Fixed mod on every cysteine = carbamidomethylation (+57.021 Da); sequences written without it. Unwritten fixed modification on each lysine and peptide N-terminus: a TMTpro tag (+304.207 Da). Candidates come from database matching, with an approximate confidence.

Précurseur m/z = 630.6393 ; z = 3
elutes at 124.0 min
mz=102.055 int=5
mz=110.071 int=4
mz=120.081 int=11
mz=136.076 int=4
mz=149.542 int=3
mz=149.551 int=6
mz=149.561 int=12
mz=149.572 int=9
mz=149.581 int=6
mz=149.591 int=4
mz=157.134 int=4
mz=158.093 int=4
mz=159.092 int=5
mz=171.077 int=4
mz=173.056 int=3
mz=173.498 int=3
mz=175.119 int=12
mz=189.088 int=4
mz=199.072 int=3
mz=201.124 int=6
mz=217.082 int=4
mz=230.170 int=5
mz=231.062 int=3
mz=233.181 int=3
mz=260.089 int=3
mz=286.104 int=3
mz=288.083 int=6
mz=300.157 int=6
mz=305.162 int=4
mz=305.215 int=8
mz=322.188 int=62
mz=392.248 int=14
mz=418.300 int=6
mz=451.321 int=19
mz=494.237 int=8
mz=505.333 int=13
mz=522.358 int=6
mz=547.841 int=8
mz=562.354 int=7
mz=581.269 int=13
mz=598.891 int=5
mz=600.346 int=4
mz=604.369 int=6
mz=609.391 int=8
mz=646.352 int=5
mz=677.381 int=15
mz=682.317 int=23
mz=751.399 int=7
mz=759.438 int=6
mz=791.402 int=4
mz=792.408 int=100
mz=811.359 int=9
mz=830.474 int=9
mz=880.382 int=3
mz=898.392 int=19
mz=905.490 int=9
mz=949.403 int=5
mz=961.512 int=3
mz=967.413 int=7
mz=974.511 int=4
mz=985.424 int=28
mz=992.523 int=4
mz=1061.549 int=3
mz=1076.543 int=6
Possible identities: {"SLGDDISSETSGDFR": 0.99}
PTMs: only the fixed ones; Mass error: -0.8 ppm; Cleavages seen: 13 of 14; Source protein: Annexin A3 (Anxa3, O35639); Protein's organism: Mus musculus; Observed mass: 1888.896 Da
Peak assignments: [(102.055, "immonium E"), (120.081, "immonium F"), (158.093, "y1-NH3"), (171.077, "TS-H2O internal"), (173.056, "GD internal"), (175.119, "y1"), (189.088, "TS internal"), (199.072, "SE-H2O internal"), (201.124, "IS internal"), (217.082, "SE internal"), (231.062, "DD internal"), (260.089, "SGD internal"), (288.083, "GDD internal"), (305.162, "y2-NH3"), (305.215, "intact tag"), (322.188, "y2"), (392.248, "b1"), (494.237, "y4"), (505.333, "b2"), (562.354, "b3"), (581.269, "y5"), (677.381, "b4"), (682.317, "y6"), (792.408, "b5"), (811.359, "y7"), (880.382, "y8-H2O"), (898.392, "y8"), (905.490, "b6"), (967.413, "y9-H2O"), (974.511, "b7-H2O"), (985.424, "y9"), (992.523, "b7"), (1061.549, "b8-H2O")]

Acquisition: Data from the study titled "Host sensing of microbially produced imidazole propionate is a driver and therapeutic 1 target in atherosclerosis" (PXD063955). Sample species: Mus musculus. Proteolysis was carried out with trypsin. The mass spectrometer used was Orbitrap Fusion, with HCD as the fragmentation method.